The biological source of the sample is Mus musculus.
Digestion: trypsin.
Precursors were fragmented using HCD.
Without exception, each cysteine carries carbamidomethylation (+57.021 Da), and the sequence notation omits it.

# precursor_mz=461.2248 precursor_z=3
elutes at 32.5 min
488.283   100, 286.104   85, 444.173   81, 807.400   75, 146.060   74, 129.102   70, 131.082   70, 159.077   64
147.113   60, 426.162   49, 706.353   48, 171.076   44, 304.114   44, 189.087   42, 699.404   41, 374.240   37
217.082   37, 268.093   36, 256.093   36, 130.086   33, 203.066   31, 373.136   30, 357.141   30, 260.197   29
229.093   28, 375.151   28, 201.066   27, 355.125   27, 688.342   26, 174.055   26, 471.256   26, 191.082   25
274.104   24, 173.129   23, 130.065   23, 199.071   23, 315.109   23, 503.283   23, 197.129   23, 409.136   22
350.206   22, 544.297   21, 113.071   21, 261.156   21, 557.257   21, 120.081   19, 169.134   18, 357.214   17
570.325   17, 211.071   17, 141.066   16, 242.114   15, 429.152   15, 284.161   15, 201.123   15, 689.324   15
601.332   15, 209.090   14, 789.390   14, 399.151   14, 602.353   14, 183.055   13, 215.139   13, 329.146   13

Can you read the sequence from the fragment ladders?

Charge 3+ and m/z 461.2248 put the neutral mass of the precursor at 1380.653 Da.

Reading from the C-terminal end, the y series starts at water plus a proton (19.018):
y1 147.113: +128.095 = K
y2 260.197: +113.084 = L/I
y3 374.240: +114.043 = N
y4 488.283: +114.043 = N
y 706.353: +218.070 = a gap that fits A + M(+15.99), or M + S (order open)
y 807.400: +101.047 = T
Subtracting the last y ion from MH+: 574.26 = a gap (residues unknown)

b series, read from the N-terminus, starting from a proton (1.007):
b2 159.077: +158.070 = a gap that fits A + S, or G + T (order open)
b3 274.104: +115.027 = D
b4 375.151: +101.047 = T

Given the precursor mass, the b ion at 375.151 and the y ion at 807.400 break bonds that are 200.12 apart: a gap that fits L/I + S, or T + V (order open)

Combined: <gap 158.070>DT<gap 200.12>T<gap 218.070>NNLK. These steps give only the mass of each gap. I and L are not distinguished.

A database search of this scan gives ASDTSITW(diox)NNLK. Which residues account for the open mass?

- AS: calculated 158.069, observed 158.070
- SI: calculated 200.116, observed 200.12
- W(diox): calculated 218.069, observed 218.070
Total: 1380.652 Da calculated, 1380.653 Da from the precursor.

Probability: 90%
Peak labels: 129.102 (y_1-H2O), 130.086 (y_1-NH3), 131.082 (a_2), 141.066 (b_2-H2O), 147.113 (y_1), 159.077 (b_2), 171.076 (internal TS-H2O), 173.129 (internal SI-CO), 189.087 (internal TS), 197.129 (internal IT-H2O), 199.071 (internal DT-H2O), 201.123 (internal SI), 203.066 (internal SD), 215.139 (internal IT), 217.082 (internal DT), 229.093 (internal NN), 256.093 (b_3-H2O), 260.197 (y_2), 274.104 (b_3), 286.104 (internal SDT-H2O), 304.114 (internal SDT), 357.141 (b_4-H2O), 357.214 (y_3-NH3), 374.240 (y_3), 375.151 (b_4), 444.173 (b_5-H2O), 471.256 (y_4-NH3), 488.283 (y_4), 557.257 (b_6-H2O), 689.324 (y_5-NH3), 706.353 (y_5), 789.390 (y_6-H2O), 807.400 (y_6)